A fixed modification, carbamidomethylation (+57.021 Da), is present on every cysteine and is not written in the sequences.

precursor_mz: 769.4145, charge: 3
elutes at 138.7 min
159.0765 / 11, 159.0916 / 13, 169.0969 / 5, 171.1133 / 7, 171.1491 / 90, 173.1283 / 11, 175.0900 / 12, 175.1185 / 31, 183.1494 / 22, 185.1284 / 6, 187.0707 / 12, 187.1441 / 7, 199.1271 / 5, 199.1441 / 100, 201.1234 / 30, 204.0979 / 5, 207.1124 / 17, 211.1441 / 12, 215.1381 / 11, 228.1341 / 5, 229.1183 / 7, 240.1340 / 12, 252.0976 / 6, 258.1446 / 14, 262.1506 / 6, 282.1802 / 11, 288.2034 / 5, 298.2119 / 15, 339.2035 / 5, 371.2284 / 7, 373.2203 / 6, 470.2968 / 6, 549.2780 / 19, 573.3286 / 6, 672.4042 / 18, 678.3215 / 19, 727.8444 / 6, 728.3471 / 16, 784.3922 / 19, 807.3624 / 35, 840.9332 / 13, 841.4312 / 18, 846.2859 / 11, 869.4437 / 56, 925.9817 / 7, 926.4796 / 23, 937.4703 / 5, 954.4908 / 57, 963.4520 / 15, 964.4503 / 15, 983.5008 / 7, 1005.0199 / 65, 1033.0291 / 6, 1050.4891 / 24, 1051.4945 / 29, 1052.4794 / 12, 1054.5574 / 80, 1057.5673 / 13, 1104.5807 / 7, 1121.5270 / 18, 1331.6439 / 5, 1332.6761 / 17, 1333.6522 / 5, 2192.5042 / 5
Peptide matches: no confident match
Precursor neutral mass: 2305.222 Da

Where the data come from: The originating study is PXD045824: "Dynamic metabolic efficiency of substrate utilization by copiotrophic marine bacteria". The study covers Alteromonas macleodii and Ruegeria pomeroyi DSS-3. Sample conditions: strain: DSS-3; material: cells; medium: acetate. Protease for the digest: trypsin. MS used: Orbitrap Fusion.